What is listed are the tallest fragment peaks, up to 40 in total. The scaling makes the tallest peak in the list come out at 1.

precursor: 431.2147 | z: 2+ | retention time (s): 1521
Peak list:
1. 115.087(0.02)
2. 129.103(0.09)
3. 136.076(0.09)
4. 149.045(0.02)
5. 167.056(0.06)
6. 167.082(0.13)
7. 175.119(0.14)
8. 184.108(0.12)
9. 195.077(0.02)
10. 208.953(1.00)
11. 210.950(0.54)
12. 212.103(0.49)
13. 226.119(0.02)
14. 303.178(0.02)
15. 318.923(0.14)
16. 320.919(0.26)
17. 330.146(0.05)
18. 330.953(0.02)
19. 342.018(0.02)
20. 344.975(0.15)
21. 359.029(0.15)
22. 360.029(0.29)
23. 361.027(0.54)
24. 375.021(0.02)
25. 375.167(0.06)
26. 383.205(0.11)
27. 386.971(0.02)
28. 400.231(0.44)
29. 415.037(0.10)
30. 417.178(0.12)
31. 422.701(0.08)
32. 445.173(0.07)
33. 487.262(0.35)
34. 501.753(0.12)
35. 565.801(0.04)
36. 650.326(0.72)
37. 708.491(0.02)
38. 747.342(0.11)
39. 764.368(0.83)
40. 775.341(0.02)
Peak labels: {"136.076": "Imm-Y", "175.119": "y1", "184.108": "a2", "195.077": "b2-NH3", "212.103": "b2", "226.119": "internal PQ", "303.178": "y2", "375.167": "b3", "383.205": "y3-NH3", "400.231": "y3", "422.701": "precursor-NH3++", "445.173": "b4-NH3", "487.262": "y4", "650.326": "y5", "747.342": "y6-NH3", "764.368": "y6"}
Possible peptides:
* PNYSPQR - 99%
Elemental formula: C37H56N12O12
Theoretical neutral mass: 860.4141 Da
Intensity explained: 48%
Cleavages seen: 6 of 6
Species: Homo sapiens
Observed mass: 860.415 Da

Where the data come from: Sample source (organism): Homo sapiens. Acquired with HCD fragmentation.